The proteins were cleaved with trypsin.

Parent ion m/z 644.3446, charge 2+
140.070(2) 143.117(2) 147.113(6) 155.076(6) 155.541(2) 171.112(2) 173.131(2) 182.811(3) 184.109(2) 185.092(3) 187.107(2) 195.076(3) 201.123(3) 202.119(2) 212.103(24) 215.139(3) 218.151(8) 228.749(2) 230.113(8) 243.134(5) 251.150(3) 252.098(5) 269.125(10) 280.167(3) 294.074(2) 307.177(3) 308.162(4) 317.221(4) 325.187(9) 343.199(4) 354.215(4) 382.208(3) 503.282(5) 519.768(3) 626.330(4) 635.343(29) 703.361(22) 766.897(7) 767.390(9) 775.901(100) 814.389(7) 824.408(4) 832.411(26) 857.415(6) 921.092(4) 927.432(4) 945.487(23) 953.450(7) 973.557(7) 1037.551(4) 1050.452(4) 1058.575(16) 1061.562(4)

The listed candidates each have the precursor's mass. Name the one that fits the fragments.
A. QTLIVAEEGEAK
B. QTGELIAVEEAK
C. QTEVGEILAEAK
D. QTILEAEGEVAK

D fits best.

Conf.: very strong
Ions assigned:
- 635.343: precursor-H2O^2
- 832.411: y8
- 212.103: b2-H2O
- 945.487: y9
- 703.361: y7
- 1058.575: y10
- 325.187: b3-H2O
- 767.390: b7-H2O
- 230.113: b2
- 218.151: y2
- 814.389: y8-H2O
- 953.450: b9-H2O
- 147.113: y1
- 243.134: int(LE)
- 503.282: y5
- 824.408: b8-H2O
- 343.199: b3
- 317.221: y3
- 215.139: int(TI)
- 201.123: y2-NH3
- 202.119: a2
- 171.112: int(VA)
- 143.117: int(VA-CO)